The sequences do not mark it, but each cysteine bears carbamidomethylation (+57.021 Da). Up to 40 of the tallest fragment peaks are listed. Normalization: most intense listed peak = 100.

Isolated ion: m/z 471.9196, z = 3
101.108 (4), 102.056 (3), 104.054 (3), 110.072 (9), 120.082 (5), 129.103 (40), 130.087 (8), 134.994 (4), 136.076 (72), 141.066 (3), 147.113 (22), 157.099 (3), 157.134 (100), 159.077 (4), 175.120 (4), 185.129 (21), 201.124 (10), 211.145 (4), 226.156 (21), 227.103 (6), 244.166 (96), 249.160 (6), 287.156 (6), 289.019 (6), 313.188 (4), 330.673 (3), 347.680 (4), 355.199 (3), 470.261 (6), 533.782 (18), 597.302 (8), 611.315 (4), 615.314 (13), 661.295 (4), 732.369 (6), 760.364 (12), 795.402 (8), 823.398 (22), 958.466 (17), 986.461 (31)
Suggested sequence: AIYPDREVPEPK
Chance of being right: 0.90
Modified residues: none; Monoisotopic mass: 1412.7300 Da; Precursor mass error: +4.9 ppm; Explained intensity: 71%; Bonds covered: 5 of 11; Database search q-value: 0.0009; Precursor neutral mass: 1412.737 Da; Order not fixed by the main ion series: A1-I2, P4-V8, P9-E10
Explained peaks:
101.108 4 imm(K)
102.056 3 imm(E)
104.054 3 none
110.072 9 none
120.082 5 none
129.103 40 y1-H2O
130.087 8 y1-NH3
134.994 4 none
136.076 72 imm(Y)
141.066 3 none
147.113 22 y1
157.099 3 none
157.134 100 a2
159.077 4 none
175.120 4 none
185.129 21 b2
201.124 10 none
211.145 4 none
226.156 21 y2-H2O
227.103 6 int(PE)
244.166 96 y2
249.160 6 none
287.156 6 none
289.019 6 none
313.188 4 none
330.673 3 none
347.680 4 none
355.199 3 y3-H2O
470.261 6 y4
533.782 18 y9++
597.302 8 int(PDREV)
611.315 4 none
615.314 13 y10++
661.295 4 none
732.369 6 none
760.364 12 none
795.402 8 none
823.398 22 none
958.466 17 none
986.461 31 none

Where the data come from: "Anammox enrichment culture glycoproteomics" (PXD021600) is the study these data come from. The study covers Candidatus Kuenenia stuttgartensis and Candidatus Brocadia sapporoensis. Experimental condition: material: enrichment culture biomass. Digestion protease: trypsin. The measurements used Q Exactive as the mass spectrometer and HCD for fragmentation.